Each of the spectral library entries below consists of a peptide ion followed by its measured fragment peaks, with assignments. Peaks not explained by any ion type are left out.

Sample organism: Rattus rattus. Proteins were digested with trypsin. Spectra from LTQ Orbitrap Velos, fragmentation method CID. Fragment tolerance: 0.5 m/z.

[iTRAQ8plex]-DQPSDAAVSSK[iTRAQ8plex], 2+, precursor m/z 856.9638
420.25	100	b1
421.37	8	b1 M+1
451.37	9	y1
520.30	12	a2 or y2-H2O
538.35	8	y2
548.25	57	b2
549.30	10	b2 M+1
625.08	39	y3
626.23	15	y3 M+1
724.35	23	y4
732.34	9	b4
866.25	41	y6
867.27	12	y6 M+1
918.14	15	b6
981.20	8	y7
1088.22	34	b8
1089.10	25	b8 M+1
1165.21	37	y9
1244.67	7	b10-H2O
Conf.: high, 99%

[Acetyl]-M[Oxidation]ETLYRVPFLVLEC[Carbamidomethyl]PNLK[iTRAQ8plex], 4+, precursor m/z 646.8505
190.02	6	b1
388.41	33	y4^2
402.22	8	b3-H2O
420.24	7	b3
426.70	9	b6^2
451.37	100	y1
452.46	14	y1 M+1
468.29	32	y5^2
515.24	28	b4-H2O
516.16	7	b4-H2O M+1
532.98	43	y6^2
564.45	22	y2
589.52	58	y7^2 or b9-H2O^2
598.36	18	b9^2
655.04	28	b10^2
685.17	34	y14^3
704.65	74	b11^2
722.75	13	y15^3
756.35	7	y16^3
758.55	11	y4-NH3
761.13	32	b12^2
775.52	50	y4
776.56	23	y4 M+1
799.39	20	y17^3
817.79	49	y11^2
825.84	20	b13^2
852.46	19	b6
853.49	11	b6 M+1
935.60	15	y5
936.60	7	y5 M+1
951.50	51	b7
952.53	23	b7 M+1
1195.57	12	b9
1196.60	11	b9 M+1
1308.65	9	b10
1309.73	8	b10 M+1
1407.70	6	b11
Conf.: high, 99%

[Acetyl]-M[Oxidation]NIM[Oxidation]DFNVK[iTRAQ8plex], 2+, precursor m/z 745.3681
304.16	17	b2
389.34	15	a3
417.21	26	b3
418.31	5	b3 M+1
451.34	100	y1
452.38	12	y1 M+1
550.36	25	y2
551.35	3	y2 M+1
564.18	12	b4
565.31	4	b4 M+1
646.56	8	y3-H2O
651.20	9	y8^2 or a5
664.47	39	y3
665.50	12	y3 M+1
679.26	16	b5
680.34	6	b5 M+1
809.40	4	b6-NH3
811.73	15	y4
826.47	17	b6
827.44	6	b6 M+1
926.61	27	y5
927.64	7	y5 M+1
1021.53	4	b8-H2O
1039.48	41	b8
1040.51	24	b8 M+1
1056.63	4	y6-NH3
1057.64	3	y6-NH3 M+1
1073.64	35	y6
1074.73	16	y6 M+1
1186.59	10	y7
Conf.: high, 99%

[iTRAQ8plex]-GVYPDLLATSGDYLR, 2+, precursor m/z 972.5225
362.35	36	b1
433.40	24	a2 or y3-H2O
451.33	23	y3
452.35	6	y3 M+1
461.37	53	b2
462.34	8	b2 M+1
596.30	15	a3
623.26	7	y5
624.28	60	b3
625.30	15	b3 M+1
710.14	9	y6
811.23	12	y7
812.19	4	y7 M+1
836.23	52	b5
837.24	19	b5 M+1
882.22	17	y8
883.22	8	y8 M+1
995.25	13	y9
996.32	6	y9 M+1
1223.71	7	y11
1224.64	7	y11 M+1
1320.73	100	y12
1483.74	57	y13
1484.72	51	y13 M+1
1493.79	17	b12
1494.74	16	b12 M+1
1582.71	12	y14
1583.70	10	y14 M+1
Conf.: high, 99%